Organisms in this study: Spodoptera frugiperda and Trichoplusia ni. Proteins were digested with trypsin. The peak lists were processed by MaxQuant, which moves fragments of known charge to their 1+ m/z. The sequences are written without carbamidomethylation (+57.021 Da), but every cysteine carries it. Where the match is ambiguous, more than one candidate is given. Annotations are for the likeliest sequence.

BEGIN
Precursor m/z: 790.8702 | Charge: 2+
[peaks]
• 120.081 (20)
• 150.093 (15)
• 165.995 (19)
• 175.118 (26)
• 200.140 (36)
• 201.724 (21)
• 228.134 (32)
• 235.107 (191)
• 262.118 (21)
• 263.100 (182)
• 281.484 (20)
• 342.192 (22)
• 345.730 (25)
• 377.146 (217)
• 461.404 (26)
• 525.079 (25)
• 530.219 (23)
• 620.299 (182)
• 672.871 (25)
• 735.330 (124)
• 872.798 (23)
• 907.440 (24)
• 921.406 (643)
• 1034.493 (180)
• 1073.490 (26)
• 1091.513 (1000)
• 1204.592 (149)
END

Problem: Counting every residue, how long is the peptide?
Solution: 14 residues long.

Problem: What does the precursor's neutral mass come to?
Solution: Result 1579.726 Da; calc: (m/z − 1.00728) × 2.

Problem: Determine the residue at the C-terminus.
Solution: R, that is, arginine.

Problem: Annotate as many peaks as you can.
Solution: 175.118 y1; 620.299 y6; 735.330 y7; 921.406 y8; 1034.493 y9; 1091.513 y10; 1204.592 y11; 263.100 b2; 377.146 b3; 1073.490 y10-H2O; 530.219 b5-NH3; 235.107 a2; 200.140 internal NI-CO; 228.134 internal NI; 262.118 internal FN; 120.081 imm F

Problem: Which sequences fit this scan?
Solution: DFNIGIWDTAGSER, 99%